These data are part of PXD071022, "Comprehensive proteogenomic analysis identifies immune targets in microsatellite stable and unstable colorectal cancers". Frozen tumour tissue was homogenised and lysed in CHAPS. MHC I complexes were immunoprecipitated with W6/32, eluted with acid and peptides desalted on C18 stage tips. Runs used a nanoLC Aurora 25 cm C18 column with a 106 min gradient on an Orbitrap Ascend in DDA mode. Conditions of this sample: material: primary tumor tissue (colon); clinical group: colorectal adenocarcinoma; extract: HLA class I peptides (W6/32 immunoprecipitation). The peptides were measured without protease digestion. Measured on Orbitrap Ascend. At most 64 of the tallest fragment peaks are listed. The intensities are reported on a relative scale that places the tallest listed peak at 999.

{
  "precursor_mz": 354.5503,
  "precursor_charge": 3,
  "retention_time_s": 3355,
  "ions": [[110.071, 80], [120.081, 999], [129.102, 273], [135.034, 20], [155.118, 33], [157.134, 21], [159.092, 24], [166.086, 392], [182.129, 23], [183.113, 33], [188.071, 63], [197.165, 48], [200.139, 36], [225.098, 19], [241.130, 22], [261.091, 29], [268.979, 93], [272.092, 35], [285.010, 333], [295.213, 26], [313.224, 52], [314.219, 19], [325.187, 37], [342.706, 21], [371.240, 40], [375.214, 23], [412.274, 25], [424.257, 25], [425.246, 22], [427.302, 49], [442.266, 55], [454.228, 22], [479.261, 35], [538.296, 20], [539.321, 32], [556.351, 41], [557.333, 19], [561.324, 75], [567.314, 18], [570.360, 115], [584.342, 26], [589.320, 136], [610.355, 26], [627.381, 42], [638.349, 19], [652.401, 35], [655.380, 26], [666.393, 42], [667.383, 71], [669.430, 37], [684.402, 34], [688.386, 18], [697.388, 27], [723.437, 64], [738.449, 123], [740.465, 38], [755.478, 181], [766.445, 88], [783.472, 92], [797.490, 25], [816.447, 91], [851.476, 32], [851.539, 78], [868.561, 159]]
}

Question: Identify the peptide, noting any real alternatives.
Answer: KAIEKNVLF [99%]

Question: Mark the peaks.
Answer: Imm-F at 120.081, y1 at 166.086, b2-H2O at 182.129, b2-NH3 at 183.113, b2 at 200.139, b3-H2O at 295.213, b3 at 313.224, b6++ at 342.706, y6++ at 375.214, b4-H2O at 424.257, b4 at 442.266, b5 at 570.360, b6-H2O at 666.393, b6-NH3 at 667.383, b6 at 684.402, a7 at 755.478, b7-NH3 at 766.445, b7 at 783.472